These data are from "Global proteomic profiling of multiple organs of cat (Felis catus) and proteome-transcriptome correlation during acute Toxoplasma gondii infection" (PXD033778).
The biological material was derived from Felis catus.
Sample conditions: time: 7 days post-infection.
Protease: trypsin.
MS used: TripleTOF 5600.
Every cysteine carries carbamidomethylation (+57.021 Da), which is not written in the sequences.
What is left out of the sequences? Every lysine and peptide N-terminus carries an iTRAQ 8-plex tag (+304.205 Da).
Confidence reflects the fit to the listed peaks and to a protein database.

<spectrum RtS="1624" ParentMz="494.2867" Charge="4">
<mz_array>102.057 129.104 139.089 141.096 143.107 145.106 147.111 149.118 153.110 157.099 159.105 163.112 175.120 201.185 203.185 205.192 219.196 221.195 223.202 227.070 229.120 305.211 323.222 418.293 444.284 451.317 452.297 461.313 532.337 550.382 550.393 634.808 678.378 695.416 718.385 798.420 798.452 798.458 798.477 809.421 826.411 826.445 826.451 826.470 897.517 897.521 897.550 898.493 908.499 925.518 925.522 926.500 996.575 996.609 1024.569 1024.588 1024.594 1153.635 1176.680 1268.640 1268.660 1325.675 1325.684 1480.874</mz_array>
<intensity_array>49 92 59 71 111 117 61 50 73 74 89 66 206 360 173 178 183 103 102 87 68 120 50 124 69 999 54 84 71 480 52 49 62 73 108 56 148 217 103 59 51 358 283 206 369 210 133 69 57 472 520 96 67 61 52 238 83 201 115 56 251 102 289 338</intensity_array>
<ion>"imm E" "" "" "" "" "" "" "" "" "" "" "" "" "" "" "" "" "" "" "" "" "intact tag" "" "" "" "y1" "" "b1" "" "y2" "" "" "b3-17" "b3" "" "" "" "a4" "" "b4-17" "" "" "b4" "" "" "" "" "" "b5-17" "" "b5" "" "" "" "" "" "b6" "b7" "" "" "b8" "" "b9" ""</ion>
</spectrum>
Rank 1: RFSMVVEDGVVK 0.99
Modifications: only the fixed ones
Molecular formula: C74[13C]14H148N22[15N]2O24S
Error: -2.7 ppm
Share of listed intensity explained: 38%
Bond coverage: 10 of 11
Protein match: Peroxiredoxin-5 (A0ABI7YRC6)
Location: 126-137